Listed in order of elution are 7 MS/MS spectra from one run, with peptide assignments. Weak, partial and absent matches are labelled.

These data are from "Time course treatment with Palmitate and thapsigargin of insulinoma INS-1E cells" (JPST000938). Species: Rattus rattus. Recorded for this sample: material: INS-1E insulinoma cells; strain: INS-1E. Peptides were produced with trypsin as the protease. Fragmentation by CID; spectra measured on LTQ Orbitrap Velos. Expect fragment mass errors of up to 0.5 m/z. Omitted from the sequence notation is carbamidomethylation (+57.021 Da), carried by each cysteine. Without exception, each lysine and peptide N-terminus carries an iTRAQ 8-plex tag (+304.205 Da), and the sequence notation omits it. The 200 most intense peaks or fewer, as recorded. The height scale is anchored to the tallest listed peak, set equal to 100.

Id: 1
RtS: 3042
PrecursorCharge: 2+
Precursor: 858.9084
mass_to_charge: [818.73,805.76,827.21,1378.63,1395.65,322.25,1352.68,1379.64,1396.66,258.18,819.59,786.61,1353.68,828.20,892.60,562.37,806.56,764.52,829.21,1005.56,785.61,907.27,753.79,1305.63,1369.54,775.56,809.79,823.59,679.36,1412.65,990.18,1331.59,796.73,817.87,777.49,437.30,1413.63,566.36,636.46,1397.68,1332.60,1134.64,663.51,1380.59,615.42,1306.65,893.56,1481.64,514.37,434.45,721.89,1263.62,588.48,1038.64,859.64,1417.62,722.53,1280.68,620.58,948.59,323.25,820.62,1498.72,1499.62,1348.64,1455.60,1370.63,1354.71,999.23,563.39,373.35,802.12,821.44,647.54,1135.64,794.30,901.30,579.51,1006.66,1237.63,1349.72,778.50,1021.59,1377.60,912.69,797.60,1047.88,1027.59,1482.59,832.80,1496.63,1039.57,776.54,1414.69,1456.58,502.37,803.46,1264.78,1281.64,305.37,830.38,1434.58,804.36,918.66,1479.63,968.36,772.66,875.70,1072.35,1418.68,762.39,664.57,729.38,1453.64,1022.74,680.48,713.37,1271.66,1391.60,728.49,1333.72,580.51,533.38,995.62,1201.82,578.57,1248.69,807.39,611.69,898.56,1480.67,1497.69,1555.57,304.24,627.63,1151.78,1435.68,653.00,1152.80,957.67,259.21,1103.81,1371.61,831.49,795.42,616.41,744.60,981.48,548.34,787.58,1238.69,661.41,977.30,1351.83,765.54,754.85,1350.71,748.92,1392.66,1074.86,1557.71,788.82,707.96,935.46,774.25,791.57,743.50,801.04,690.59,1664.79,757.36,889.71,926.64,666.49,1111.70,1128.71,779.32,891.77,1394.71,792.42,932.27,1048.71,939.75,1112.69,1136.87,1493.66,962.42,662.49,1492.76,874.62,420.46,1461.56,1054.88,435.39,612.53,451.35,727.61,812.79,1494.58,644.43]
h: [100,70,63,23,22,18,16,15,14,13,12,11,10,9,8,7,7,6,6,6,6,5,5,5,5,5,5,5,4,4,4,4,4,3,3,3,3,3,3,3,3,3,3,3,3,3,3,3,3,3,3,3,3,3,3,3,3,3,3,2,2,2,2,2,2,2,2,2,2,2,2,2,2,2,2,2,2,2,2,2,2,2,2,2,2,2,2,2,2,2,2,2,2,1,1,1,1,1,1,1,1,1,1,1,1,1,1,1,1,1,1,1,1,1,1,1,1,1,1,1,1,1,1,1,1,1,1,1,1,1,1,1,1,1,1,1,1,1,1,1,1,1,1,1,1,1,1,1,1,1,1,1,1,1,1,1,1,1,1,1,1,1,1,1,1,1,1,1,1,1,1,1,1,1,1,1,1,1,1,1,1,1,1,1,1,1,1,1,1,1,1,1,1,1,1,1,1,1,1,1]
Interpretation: unidentified
Measured neutral mass: 1715.802 Da

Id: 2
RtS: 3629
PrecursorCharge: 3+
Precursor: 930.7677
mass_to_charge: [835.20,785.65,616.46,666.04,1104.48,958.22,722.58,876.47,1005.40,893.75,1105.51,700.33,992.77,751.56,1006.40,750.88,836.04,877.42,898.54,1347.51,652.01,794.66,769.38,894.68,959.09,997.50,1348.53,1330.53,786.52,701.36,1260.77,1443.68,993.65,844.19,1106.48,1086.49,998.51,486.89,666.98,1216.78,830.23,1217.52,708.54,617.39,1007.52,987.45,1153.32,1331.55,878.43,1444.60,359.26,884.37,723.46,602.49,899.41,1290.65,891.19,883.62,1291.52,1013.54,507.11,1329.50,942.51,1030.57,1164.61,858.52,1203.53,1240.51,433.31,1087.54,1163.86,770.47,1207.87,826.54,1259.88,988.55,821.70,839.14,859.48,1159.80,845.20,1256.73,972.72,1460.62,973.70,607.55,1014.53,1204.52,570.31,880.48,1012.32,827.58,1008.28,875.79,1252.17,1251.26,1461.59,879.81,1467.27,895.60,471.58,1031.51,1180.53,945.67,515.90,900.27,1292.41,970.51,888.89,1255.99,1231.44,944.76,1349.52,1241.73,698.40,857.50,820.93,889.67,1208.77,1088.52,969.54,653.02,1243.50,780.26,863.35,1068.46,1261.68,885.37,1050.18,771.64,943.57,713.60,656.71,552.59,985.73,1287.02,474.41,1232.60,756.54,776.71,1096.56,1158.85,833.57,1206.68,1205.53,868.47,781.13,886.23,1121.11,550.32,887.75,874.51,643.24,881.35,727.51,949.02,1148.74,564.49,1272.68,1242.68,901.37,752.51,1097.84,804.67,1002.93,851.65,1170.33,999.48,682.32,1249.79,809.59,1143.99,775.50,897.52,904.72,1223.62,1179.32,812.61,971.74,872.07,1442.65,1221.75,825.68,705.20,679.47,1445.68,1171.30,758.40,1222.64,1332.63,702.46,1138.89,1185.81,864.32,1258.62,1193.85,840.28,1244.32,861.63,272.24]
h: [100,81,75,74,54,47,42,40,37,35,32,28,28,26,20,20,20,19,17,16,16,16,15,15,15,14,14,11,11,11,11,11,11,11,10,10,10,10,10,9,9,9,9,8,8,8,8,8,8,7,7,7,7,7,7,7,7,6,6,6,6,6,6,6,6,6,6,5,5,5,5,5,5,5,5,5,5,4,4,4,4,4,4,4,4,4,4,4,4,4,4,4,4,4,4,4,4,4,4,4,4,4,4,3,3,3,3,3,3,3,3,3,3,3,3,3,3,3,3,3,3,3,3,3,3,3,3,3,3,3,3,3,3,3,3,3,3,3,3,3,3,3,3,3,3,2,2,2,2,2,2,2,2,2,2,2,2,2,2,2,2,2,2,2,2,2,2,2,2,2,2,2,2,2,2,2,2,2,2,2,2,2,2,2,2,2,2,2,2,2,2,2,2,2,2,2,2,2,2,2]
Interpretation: no peptide assigned
Measured neutral mass: 2789.281 Da

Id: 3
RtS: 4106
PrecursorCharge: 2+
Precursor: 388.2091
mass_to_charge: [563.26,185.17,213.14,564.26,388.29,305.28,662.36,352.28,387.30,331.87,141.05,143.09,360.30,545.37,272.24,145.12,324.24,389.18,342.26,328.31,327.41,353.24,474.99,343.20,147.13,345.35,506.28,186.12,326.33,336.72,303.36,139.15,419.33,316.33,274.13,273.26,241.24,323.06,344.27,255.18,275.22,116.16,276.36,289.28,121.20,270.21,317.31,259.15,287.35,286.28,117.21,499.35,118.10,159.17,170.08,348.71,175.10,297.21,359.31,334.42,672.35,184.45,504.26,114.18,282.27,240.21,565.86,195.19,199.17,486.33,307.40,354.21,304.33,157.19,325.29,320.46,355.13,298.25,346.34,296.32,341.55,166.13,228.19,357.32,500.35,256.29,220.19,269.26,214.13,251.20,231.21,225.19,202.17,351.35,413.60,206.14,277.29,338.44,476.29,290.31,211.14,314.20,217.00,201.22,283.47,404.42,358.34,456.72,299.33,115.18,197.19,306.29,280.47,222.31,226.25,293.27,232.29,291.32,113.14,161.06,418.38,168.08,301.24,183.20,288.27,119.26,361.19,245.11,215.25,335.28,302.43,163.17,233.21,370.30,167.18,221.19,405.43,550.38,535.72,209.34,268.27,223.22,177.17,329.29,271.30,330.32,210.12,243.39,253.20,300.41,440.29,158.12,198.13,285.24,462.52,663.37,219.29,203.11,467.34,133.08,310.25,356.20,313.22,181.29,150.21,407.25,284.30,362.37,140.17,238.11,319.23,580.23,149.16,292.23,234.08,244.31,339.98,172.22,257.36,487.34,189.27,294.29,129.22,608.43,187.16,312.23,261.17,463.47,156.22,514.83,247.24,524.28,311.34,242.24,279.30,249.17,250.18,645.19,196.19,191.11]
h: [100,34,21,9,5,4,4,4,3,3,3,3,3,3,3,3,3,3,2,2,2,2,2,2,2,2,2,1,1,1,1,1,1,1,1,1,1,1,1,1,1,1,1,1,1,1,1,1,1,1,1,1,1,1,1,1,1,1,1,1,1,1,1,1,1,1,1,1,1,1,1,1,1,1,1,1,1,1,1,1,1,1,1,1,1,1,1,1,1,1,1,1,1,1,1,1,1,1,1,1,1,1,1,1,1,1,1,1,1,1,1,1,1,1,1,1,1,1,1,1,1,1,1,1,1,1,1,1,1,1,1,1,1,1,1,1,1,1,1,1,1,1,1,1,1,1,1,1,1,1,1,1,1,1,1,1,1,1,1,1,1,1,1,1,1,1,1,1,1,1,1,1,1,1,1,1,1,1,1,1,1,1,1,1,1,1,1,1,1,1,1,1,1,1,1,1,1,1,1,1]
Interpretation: none found
Measured neutral mass: 774.404 Da

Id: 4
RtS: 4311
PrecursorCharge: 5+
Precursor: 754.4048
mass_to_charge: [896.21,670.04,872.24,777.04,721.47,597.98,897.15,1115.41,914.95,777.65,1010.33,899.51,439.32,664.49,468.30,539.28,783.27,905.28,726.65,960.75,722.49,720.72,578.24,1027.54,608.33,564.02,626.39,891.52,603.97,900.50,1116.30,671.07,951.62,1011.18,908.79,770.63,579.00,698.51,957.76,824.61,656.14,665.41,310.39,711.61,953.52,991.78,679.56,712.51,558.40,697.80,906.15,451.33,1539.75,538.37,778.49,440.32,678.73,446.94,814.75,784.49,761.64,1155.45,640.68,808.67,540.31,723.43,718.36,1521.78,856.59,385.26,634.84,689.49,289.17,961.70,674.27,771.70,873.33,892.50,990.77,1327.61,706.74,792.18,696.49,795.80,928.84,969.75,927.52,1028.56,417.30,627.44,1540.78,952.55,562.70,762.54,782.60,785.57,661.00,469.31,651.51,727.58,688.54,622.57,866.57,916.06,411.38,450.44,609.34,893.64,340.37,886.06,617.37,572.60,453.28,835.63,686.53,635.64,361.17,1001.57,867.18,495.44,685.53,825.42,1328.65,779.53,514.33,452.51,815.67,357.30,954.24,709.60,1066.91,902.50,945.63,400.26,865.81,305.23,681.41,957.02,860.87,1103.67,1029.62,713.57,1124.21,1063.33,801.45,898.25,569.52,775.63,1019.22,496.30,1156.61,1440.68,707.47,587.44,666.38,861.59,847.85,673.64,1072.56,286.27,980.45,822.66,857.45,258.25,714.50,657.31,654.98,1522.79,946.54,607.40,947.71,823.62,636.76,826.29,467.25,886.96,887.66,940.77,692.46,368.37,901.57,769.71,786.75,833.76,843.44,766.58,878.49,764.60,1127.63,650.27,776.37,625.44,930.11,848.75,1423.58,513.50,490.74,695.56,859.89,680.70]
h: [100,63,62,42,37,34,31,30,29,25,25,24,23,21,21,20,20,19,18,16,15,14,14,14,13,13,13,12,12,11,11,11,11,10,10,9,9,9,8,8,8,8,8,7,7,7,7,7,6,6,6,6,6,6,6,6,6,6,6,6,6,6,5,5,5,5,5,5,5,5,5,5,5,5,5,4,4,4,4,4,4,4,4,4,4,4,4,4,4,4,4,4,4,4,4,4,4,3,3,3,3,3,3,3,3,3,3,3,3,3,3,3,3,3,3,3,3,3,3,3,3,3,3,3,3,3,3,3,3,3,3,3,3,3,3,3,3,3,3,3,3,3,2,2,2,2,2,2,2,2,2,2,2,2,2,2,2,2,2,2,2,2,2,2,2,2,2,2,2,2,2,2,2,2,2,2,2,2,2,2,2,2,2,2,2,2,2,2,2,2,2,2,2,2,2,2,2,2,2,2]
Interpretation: not identified
Measured neutral mass: 3766.988 Da

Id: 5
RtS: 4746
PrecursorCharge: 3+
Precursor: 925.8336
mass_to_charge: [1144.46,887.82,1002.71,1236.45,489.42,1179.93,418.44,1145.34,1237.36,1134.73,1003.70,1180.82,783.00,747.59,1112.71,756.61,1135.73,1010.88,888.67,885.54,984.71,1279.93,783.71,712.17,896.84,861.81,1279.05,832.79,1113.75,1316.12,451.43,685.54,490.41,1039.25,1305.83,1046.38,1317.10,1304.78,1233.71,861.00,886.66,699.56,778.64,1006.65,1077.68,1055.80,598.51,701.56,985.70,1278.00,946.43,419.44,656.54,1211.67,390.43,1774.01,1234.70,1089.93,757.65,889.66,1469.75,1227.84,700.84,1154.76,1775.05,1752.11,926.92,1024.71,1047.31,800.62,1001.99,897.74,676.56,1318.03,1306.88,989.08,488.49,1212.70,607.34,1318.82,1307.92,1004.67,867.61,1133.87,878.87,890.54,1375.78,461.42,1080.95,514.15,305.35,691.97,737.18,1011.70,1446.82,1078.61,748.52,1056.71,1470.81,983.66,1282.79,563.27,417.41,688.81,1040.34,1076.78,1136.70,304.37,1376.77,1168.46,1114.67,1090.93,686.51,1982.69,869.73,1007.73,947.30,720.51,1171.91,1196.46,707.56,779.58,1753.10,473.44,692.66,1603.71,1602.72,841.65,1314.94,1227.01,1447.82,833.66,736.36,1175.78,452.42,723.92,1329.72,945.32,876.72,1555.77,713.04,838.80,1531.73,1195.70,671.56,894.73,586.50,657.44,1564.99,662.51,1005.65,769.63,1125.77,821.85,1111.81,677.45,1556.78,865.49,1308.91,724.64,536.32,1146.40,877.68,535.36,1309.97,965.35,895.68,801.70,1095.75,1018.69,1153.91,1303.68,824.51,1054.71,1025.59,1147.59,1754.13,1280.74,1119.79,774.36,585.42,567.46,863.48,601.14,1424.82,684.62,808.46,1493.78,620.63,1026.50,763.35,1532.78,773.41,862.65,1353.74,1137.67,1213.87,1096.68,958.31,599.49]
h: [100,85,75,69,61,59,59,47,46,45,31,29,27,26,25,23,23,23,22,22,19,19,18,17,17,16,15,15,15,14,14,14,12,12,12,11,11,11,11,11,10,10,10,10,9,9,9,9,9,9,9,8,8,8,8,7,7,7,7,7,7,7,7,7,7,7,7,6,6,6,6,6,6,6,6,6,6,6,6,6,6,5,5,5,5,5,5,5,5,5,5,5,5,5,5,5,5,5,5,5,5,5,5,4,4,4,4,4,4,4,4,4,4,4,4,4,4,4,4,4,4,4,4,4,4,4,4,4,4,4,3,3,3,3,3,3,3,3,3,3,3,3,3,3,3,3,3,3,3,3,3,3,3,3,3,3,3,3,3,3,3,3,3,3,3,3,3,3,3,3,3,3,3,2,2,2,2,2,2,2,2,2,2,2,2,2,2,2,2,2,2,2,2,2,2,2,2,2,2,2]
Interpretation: unassigned
Measured neutral mass: 2774.479 Da

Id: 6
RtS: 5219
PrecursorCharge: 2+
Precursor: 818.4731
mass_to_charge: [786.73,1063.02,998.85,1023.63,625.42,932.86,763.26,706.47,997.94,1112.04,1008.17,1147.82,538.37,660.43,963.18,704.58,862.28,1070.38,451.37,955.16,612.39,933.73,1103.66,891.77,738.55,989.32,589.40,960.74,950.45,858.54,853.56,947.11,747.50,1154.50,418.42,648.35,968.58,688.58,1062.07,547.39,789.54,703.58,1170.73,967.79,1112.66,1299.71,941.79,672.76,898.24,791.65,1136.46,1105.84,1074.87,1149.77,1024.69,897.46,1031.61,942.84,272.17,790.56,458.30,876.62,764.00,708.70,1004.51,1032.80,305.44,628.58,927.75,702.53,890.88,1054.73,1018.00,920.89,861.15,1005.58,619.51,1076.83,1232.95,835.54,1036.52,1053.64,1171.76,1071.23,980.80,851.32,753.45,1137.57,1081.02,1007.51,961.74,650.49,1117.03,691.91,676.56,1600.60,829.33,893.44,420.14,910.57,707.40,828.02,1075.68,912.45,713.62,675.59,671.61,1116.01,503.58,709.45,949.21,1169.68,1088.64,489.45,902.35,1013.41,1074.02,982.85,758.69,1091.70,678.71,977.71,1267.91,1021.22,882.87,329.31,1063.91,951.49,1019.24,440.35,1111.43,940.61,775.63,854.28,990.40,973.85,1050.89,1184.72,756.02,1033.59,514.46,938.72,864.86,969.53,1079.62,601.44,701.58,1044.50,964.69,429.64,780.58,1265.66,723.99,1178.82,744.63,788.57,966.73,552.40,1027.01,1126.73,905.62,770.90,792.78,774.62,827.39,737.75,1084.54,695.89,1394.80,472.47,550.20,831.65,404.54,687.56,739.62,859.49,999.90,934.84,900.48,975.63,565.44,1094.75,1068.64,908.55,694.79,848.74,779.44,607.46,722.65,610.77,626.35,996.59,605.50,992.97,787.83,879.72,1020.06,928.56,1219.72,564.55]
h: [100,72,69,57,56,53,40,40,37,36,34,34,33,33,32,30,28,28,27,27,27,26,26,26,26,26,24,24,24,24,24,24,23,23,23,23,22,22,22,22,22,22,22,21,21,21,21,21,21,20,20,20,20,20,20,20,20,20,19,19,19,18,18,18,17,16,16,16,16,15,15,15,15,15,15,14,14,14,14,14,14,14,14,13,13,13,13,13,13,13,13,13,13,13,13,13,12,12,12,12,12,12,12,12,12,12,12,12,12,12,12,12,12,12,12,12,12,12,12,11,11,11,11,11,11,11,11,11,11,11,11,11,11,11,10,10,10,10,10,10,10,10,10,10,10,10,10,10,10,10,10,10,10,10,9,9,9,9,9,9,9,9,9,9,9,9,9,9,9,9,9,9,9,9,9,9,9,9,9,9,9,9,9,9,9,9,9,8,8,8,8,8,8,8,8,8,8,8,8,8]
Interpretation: no peptide assigned
Measured neutral mass: 1634.932 Da

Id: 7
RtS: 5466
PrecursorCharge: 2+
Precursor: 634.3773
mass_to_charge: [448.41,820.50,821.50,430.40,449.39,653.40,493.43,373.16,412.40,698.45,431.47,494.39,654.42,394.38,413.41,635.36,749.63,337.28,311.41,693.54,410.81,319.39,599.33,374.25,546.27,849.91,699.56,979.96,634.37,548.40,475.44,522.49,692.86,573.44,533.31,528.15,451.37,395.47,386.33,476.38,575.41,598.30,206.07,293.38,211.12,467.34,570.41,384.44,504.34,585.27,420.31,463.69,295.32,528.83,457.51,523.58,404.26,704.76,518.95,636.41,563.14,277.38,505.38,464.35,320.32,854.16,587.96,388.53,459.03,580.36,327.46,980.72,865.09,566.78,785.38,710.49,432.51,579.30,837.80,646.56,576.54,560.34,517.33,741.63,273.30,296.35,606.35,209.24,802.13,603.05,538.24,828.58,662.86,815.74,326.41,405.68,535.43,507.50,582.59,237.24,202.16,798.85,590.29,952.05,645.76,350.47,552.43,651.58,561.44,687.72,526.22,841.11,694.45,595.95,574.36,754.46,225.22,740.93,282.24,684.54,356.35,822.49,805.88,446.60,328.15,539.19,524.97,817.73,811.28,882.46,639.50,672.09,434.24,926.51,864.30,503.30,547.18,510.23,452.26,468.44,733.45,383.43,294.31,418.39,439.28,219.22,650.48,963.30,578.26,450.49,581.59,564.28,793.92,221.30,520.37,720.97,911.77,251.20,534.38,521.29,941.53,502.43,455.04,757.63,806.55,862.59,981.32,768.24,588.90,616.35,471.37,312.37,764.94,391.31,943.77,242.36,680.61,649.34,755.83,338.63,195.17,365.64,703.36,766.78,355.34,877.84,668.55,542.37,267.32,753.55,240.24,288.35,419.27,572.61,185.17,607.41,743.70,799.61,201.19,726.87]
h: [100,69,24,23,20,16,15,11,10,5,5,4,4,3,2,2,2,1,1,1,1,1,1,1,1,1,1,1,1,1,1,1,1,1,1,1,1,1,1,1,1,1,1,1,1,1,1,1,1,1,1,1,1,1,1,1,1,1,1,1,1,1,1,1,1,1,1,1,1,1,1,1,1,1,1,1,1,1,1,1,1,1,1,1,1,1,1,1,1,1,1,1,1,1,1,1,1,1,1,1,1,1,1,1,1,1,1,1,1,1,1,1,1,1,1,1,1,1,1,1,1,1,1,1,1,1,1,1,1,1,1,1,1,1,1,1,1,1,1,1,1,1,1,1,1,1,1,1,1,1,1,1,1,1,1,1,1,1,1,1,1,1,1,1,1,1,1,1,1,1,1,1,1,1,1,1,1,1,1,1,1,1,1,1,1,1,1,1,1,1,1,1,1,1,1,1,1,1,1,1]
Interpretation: no reliable match
Measured neutral mass: 1266.740 Da